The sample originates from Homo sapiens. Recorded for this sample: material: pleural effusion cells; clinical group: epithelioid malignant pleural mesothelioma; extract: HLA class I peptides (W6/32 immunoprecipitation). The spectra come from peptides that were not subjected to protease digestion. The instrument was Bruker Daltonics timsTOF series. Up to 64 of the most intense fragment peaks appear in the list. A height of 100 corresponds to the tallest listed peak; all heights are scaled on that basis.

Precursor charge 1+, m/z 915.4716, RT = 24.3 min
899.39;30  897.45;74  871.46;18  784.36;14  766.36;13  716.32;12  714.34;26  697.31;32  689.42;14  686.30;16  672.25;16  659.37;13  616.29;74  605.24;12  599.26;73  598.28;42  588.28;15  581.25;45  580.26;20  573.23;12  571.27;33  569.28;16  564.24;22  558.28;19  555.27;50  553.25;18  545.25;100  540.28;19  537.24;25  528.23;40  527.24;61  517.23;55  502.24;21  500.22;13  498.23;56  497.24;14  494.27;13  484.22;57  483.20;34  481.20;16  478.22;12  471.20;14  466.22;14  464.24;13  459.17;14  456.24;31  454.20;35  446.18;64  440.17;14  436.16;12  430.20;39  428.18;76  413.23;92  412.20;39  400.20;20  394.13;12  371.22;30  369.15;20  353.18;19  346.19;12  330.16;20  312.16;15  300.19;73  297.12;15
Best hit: NTTEVAPAL
Match confidence: high
Elemental formula: C39H66N10O15
Theoretical neutral mass: 914.4709 Da
Precursor mass error: -7.2 ppm
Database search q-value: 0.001
Taxon: Homo sapiens
Order not shown by the fragments: N1-E4, P7-A8
Fragment annotation: 300.19 [y3] | 330.16 [internal TEV] | 371.22 [y4] | 428.18 [b4-H2O] | 446.18 [b4] | 527.24 [b5-H2O] | 528.23 [b5-NH3] | 545.25 [b5] | 588.28 [a6] | 598.28 [b6-H2O] | 599.26 [b6-NH3] | 616.29 [b6] | 766.36 [b8-H2O] | 784.36 [b8] | 897.45 [precursor-H2O]